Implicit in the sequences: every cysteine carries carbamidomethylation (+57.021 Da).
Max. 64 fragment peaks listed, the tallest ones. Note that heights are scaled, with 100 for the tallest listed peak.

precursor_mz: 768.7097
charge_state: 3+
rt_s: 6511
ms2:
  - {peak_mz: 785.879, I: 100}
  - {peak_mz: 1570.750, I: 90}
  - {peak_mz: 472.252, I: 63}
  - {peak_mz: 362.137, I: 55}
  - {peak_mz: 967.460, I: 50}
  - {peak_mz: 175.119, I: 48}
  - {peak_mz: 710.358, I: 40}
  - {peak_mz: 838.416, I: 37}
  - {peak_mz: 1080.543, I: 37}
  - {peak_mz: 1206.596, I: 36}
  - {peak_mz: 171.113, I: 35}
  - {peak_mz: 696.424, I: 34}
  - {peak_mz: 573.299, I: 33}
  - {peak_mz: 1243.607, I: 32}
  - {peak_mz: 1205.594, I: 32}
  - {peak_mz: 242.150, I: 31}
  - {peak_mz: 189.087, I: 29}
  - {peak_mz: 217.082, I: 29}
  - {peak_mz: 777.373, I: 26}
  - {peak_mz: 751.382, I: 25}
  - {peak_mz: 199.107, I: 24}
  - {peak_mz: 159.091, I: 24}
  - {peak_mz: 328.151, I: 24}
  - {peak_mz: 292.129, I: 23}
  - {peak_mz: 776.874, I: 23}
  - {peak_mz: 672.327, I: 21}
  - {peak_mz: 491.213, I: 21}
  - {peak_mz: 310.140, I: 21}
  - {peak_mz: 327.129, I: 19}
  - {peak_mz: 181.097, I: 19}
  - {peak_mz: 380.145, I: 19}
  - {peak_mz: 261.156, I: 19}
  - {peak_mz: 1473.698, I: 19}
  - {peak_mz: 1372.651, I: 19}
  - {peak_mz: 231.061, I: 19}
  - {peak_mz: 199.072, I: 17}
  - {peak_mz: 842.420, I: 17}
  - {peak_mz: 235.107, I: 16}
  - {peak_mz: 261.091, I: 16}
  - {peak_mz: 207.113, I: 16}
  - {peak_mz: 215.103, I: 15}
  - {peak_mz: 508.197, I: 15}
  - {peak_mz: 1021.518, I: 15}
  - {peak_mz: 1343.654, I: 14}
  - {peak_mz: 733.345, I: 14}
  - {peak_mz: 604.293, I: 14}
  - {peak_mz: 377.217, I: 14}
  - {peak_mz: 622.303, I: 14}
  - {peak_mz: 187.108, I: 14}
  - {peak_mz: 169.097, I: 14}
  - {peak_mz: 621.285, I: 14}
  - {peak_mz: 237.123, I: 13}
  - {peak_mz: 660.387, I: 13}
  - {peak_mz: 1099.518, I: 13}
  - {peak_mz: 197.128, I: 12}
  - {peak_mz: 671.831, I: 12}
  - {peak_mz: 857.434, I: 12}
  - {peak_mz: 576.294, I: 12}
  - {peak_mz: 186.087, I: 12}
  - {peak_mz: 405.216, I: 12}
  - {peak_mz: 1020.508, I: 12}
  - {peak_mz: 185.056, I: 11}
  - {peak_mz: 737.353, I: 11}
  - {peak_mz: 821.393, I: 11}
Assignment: DTYAGLIPTEYLEQHTPAER (prob. 0.99)
Mods: none
Molecular formula: C102H154N26O35
Calculated mass: 2303.1070 Da
Explained intensity: 70%
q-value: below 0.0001
Species: Cupriavidus metallidurans
Neutral mass: 2303.107 Da
Residues whose order the peaks leave open: D1-T2, A4-L6, P17-E19
Interpreted peaks:
785.879,y13^2
1570.750,y13
472.252,y4
362.137,b3-H2O
967.460,y8
175.119,y1
710.358,y6
838.416,y7
1080.543,y9
171.113,int. GL
573.299,y5
1243.607,y10
242.150,int. AGL
189.087,a2
217.082,b2
777.373,y13-NH3^2
199.107,int. PT
328.151,int. PTE
292.129,int. YAG
776.874,y13-H2O^2
491.213,int. PTEY
310.140,int. PTE-H2O
181.097,int. PT-H2O
380.145,b3
1473.698,y12
1372.651,y11
199.072,b2-H2O
842.420,y14^2
235.107,int. YA
207.113,int. YA-CO
733.345,int. PTEYLE
622.303,y10^2
169.097,int. PA
621.285,b6
405.216,int. YAGL
737.353,y12^2
821.393,y7-NH3

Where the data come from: The sample comes from Cupriavidus metallidurans CH34. The sample: medium: Tris-buffered mineral salt medium with sodium gluconate. Protein cleavage by trypsin. Fragmentation was carried out by HCD, with Orbitrap Exploris 480 as the instrument.